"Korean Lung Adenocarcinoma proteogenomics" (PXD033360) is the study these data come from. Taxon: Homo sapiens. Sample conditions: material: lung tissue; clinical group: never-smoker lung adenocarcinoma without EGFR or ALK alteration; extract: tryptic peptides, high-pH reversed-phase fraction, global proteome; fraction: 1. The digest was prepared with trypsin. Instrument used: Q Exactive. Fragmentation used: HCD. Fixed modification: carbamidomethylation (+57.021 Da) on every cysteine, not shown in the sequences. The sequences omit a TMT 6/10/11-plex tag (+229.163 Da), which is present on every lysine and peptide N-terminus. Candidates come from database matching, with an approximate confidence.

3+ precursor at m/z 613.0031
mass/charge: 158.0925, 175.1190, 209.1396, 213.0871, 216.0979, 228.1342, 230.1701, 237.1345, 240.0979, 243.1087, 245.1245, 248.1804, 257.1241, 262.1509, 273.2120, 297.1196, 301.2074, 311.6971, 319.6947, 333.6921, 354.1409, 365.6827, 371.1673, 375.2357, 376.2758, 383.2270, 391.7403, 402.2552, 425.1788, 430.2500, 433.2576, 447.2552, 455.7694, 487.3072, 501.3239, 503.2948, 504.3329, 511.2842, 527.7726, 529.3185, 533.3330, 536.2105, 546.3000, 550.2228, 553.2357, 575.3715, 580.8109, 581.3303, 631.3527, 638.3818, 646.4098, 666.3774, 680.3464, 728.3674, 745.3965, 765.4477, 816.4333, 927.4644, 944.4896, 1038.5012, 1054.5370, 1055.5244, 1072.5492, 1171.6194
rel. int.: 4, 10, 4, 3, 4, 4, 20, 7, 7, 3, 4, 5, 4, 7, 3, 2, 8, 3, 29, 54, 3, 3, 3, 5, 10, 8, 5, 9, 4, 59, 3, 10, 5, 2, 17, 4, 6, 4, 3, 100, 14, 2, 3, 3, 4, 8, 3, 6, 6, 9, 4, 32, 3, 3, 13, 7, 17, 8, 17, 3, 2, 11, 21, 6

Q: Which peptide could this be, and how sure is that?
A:
1. AEVHVQQANQQLSR [0.99]

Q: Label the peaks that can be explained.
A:
158.09 → y1-NH3
175.12 → y1
209.14 → VH-CO internal
228.13 → VQ internal
230.17 → whole tag
237.13 → VH internal
243.11 → NQ internal
245.12 → y2-NH3
257.12 → QQ internal
262.15 → y2
273.21 → a1
301.21 → b1
333.69 → b4++
371.17 → NQQ internal
375.24 → y3
383.23 → b5++
402.26 → a2
430.25 → b2
447.26 → b6++
501.32 → a3
503.29 → y4
511.28 → b7++
527.77 → y9-H2O++
529.32 → b3
631.35 → y5
638.38 → a4
666.38 → b4
728.37 → y6-NH3
745.40 → y6
765.45 → b5
816.43 → y7
927.46 → y8-NH3
944.49 → y8
1054.54 → y9-H2O
1055.52 → y9-NH3
1072.55 → y9
1171.62 → y10

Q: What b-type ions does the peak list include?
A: b1, b2, b3, b4, b5, b6 and b7.

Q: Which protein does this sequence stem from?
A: Syntaxin-7 (STX7, O15400), residues 213 to 226.

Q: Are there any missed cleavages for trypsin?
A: Zero missed sites.